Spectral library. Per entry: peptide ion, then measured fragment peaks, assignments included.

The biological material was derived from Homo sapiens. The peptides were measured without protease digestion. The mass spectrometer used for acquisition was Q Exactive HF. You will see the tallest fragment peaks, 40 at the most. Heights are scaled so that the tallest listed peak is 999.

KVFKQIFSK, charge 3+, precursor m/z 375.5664
	120.081;419 [Imm-F]
	129.103;999 [y1-H2O+]
	130.087;154 [y1-NH3+]
	147.113;222 [y1+]
	178.154;84
	183.150;200
	195.113;64
	197.129;58
	202.979;50
	211.145;112 [b2-NH3+]
	216.135;102 [y2-H2O+]
	219.150;142
	231.150;78
	234.146;405 [y2+]
	276.172;209 [int FK]
	358.213;53 [b3-NH3+]
	381.215;448 [y3+]
	404.230;85 [int FKQ]
	494.299;239 [y4+]
	503.299;84 [int VFKQ]
	503.336;85 [b4+]
	517.315;53 [int FKQI]
	596.358;76
	597.340;52
	604.347;106 [y5-H2O+]
	605.331;249 [y5-NH3+]
	614.367;106 [b5-NH3+]
	622.358;252 [y5+]
	682.430;48
	699.457;104
	716.484;62
	750.453;352 [y6+]
	846.525;55
	880.496;169 [y7-NH3+]
	897.522;427 [y7+]
	979.565;120 [y8-NH3+]
	996.591;128 [y8+]
	1090.633;124
	1107.659;102
	1123.705;182
Estimated confidence: 99%

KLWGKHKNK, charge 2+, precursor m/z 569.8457
	129.102;71 [y1-H2O+]
	242.187;15 [b2+]
	261.156;23 [y2+]
	428.267;11 [b3+]
	524.647;33
	524.981;32
	526.311;22 [y4+]
	539.666;94
	540.000;85
	540.335;32
	549.013;12
	554.686;115
	555.020;124
	555.354;58
	561.339;10 [p-NH3++]
	561.836;25
	613.384;21 [b5+]
	711.429;42 [y6+]
	732.433;16 [b6-H2O+]
	750.443;10 [b6+]
	878.539;49 [b7+]
	880.484;18 [y7-NH3+]
	897.508;184 [y7+]
	974.570;22 [b8-H2O+]
	992.582;49 [b8+]
	1010.592;188 [y8+]
	1098.350;13
	1103.651;24
	1120.677;129
	1138.179;43
	1138.687;999 [p+]
Estimated confidence: 99%

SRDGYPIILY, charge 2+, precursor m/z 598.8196
	110.072;14
	120.081;30
	129.103;59
	136.076;55 [Imm-Y]
	165.055;19
	178.152;22
	182.082;84 [y1+]
	183.150;10 [int PI-CO]
	199.181;32 [int II-CO]
	211.145;10 [int PI]
	227.176;35 [int II]
	295.166;167 [y2+]
	329.183;22
	509.237;18
	551.259;12 [a5+]
	579.255;78 [b5+]
	648.312;19 [a6+]
	664.334;12
	676.308;246 [b6+]
	692.338;13
	761.397;173 [a7+]
	789.392;703 [b7+]
	805.423;19
	874.481;354 [a8+]
	902.476;999 [b8+]
	987.565;80 [a9+]
	1015.560;159 [b9+]
	1195.513;12
	1195.622;13
Estimated confidence: 99%